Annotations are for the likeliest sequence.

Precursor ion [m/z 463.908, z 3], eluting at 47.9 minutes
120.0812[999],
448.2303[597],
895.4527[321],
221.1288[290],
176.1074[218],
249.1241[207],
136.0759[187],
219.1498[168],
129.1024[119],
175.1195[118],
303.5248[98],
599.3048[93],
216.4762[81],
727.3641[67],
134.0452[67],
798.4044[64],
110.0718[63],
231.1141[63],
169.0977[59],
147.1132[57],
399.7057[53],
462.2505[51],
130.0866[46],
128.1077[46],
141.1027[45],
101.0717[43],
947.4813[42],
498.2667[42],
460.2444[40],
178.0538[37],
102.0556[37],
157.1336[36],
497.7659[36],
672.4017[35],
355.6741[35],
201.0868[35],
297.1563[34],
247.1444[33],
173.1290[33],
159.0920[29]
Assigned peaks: 175.1195: y(1) +R; 462.2505: y(3) +WT; 599.3048: y(4) +H; 727.3641: y(5) +Q; 798.4044: y(6) +A; 399.7057: y(6)++; 895.4527: y(7) +P; 448.2303: y(7)++; 497.7659: y(8)++ +V; 249.1241: b(2) +FT; 355.6741: y(5)-NH3++; 231.1141: b(2)-H2O; 221.1288: a(2); 141.1027: int PA-CO; 169.0977: int PA; 219.1498: int FV-CO; 247.1444: int FV; 297.1563: int PAQ; 101.0717: immonium Q; 110.0718: immonium H; 120.0812: immonium F; 159.0920: immonium W; 498.2667: y(8)++ isotope
Peptide: FTFVPAQHWTR, probability 0.99
PTMs: none
Calculated monoisotopic mass: 1388.6990 Da
Explained intensity: 74%
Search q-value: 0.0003
Precursor neutral mass: 1388.702 Da

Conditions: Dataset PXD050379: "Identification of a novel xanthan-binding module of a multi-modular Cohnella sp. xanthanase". The sample was taken from Cohnella sp. The sample: strain: 56 VKM B-36720; genome: JAZDQE000000000; material: culture supernatant (secretome); extract: in-gel tryptic digest. Peptides were produced with trypsin as the protease. The spectra come from Q Exactive HF, and fragmentation was by HCD.